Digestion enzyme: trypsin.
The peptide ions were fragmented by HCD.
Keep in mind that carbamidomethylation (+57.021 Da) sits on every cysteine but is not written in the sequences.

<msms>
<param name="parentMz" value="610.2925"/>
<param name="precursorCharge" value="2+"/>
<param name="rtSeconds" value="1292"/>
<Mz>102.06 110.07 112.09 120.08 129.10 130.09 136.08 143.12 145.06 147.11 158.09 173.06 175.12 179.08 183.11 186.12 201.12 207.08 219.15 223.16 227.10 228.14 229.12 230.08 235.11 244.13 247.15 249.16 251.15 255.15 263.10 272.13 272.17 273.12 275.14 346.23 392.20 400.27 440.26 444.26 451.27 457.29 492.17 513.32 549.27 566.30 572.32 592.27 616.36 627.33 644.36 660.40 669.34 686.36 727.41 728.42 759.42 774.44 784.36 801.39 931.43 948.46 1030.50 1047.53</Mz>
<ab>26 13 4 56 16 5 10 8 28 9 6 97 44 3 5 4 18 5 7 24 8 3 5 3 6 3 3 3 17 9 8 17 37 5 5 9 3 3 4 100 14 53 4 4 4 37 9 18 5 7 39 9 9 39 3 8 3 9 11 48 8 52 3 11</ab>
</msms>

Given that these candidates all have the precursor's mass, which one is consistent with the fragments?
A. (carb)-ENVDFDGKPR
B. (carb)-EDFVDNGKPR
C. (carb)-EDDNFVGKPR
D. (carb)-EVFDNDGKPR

D ((carb)-EVFDNDGKPR).

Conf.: 99%
Peak assignments: 102.06 is imm. E, 112.09 is imm. R-NH3, 120.08 is imm. F, 145.06 is a1, 158.09 is y1-NH3, 173.06 is b1, 175.12 is y1, 186.12 is internal GK, 219.15 is internal VF-CO, 230.08 is internal DN, 235.11 is internal FD-CO, 244.13 is a2, 247.15 is internal VF, 255.15 is y2-NH3, 263.10 is internal FD, 272.13 is b2, 272.17 is y2, 392.20 is y7-H2O²⁺, 400.27 is y3, 440.26 is y4-NH3, 457.29 is y4, 492.17 is internal FDND, 572.32 is y5, 669.34 is y6-NH3, 686.36 is y6, 784.36 is y7-NH3, 801.39 is y7, 931.43 is y8-NH3, 948.46 is y8, 1030.50 is y9-NH3, 1047.53 is y9